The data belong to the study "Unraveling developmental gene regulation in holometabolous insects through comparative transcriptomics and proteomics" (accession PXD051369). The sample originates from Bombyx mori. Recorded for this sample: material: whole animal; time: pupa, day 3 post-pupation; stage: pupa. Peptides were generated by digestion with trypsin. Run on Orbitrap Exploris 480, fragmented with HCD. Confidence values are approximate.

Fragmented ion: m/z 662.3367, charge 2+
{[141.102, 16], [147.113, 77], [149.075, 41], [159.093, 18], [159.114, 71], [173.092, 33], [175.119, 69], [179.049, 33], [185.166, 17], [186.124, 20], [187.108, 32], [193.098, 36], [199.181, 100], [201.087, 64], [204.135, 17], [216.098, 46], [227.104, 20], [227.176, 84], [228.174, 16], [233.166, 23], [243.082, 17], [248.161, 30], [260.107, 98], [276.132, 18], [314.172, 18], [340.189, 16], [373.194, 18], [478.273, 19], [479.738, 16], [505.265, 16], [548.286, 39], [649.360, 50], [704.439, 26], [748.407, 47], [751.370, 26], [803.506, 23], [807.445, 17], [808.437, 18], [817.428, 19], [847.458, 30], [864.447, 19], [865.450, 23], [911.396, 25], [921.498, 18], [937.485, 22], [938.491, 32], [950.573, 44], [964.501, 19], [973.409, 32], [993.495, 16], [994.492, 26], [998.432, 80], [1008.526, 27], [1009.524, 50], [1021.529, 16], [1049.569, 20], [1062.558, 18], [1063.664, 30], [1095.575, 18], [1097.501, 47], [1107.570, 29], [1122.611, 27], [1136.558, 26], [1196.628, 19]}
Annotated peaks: 147.11 y1 +K | 478.27 y4 +MSI | 751.37 y7 +SAD | 911.40 y8 +C[Carbamidomethyl] | 998.43 y9 +S | 1097.50 y10 +V | 227.18 b2 +LL | 199.18 a2
Peptide candidates:
* LLVSC[Carbamidomethyl]SADMSIK | very high, 99%
PTMs: carbamidomethylation on C5
Monoisotopic mass: 1322.6574 Da
Precursor mass error: +1.1 ppm
Cleavages seen: 6 of 11
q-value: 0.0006
Species: Bombyx mori
Residues the ladder does not order: S6-D8, M9-I11